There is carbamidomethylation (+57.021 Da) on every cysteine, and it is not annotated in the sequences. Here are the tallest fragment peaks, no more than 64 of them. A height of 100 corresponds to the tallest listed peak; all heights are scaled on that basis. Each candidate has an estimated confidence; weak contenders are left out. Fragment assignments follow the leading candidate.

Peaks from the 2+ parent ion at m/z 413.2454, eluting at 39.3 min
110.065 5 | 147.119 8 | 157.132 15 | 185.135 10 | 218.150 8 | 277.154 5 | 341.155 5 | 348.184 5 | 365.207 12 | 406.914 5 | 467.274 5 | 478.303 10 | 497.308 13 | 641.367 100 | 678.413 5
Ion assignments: y2 +AK (218.150), y4 +IF (478.303), y5 +Y (641.367), a2 (157.132), int IY (277.154)
Assignment: AIYIFAK
Probability correct: 95%
Precursor error: -4.1 ppm
Matched intensity: 65%
Bond coverage: 3 of 6
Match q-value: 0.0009
From protein: Glutathione S-transferase theta-1 (Gstt1, Q64471)
Position in protein: 16-22
Measured neutral mass: 824.476 Da
Residues the ladder does not order: A1-I2, I4-F5, A6-K7

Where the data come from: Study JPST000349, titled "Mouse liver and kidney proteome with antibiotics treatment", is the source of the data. The sample was sourced from Mus musculus. The proteins were cleaved with trypsin. Tandem mass spectra were obtained on TripleTOF 5600.